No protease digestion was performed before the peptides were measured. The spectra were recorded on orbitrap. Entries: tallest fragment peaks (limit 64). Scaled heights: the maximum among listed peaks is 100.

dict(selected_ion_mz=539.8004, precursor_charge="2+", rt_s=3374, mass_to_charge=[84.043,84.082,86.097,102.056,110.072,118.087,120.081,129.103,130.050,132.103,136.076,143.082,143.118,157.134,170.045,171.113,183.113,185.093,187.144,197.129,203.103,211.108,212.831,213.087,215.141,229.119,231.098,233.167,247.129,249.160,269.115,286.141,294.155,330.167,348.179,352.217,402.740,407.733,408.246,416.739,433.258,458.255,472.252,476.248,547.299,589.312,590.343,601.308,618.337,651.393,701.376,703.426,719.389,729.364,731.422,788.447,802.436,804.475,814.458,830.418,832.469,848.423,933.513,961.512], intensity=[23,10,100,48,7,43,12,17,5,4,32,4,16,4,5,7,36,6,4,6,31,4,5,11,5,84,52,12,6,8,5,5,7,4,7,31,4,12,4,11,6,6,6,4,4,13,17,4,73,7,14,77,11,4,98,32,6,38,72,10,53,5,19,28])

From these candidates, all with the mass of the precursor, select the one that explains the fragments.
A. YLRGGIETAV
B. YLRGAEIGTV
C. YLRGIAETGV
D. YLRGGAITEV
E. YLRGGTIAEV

Choice D (YLRGGAITEV). Matches among the b and y ions: 6 for A, 5 for B, 5 for C, 11 for D and 9 for E.

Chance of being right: 99%
Explained peaks: 118.087 = y1 | 247.129 = y2 | 348.179 = y3 | 802.436 = y8 | 433.258 = b3 | 547.299 = b5 | 618.337 = b6 | 731.422 = b7 | 832.469 = b8 | 416.739 = b8^2 | 961.512 = b9 | 229.119 = y2-18 | 330.167 = y3-18 | 601.308 = b6-17 | 814.458 = b8-18 | 407.733 = b8-18^2 | 472.252 = b9-18^2 | 249.160 = a2 | 590.343 = a6 | 703.426 = a7 | 804.475 = a8 | 933.513 = a9 | 187.144 = IT-28 internal | 197.129 = IT-18 internal | 203.103 = TE-28 internal | 213.087 = TE-18 internal | 215.141 = IT internal | 231.098 = TE internal | 86.097 = imm. L/I | 102.056 = imm. E | 136.076 = imm. Y